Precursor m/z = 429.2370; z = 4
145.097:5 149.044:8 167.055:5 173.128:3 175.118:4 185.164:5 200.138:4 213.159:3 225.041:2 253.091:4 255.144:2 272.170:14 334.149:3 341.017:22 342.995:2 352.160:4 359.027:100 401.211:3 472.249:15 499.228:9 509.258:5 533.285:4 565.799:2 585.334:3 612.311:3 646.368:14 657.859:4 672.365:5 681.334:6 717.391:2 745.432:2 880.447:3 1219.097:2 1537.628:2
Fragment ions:
145.097 → a2
175.118 → y1
472.249 → y4-NH3
509.258 → y8 2+
565.799 → y9 2+
657.859 → y11 2+
717.391 → y6
880.447 → y7
Putative IDs:
* TANIALLHYLDGEKR - fairly high
Elemental formula: C76H124N22O23; Calculated mass: 1712.9210 Da; Error: -1.2 ppm; Matched intensity: 14%; Bond coverage: 6 of 14; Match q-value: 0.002; Protein: Large ribosomal subunit protein uL2 (rplB, A0QSD4); Position in protein: 89-103; Organism: Mycolicibacterium smegmatis; Precursor neutral mass: 1712.919 Da; Order taken from the database: T1-I4, A5-L6, L10-K14
Probably mixed in: HDVFLSLAEPR/3 at m/z 428.56, with b2 253.091, y2 272.170, b3 352.160, y3 401.211, b4 499.228, y5 585.334, b5 612.311, y6 672.365

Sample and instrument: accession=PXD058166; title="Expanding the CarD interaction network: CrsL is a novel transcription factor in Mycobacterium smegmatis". The biological source of the sample is Mycolicibacterium smegmatis. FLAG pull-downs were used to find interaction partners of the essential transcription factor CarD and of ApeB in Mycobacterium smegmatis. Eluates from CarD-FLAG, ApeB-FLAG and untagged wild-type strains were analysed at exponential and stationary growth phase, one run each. Conditions of this sample: material: cells; genotype: wild type (untagged); time: stationary phase (24 h); medium: Middlebrook 7H9 with 0.2% glycerol and 0.05% Tween 80; extract: anti-FLAG immunoprecipitation eluate. Proteolytic enzyme: trypsin. Note that the data were acquired on Orbitrap Fusion Lumos with HCD fragmentation.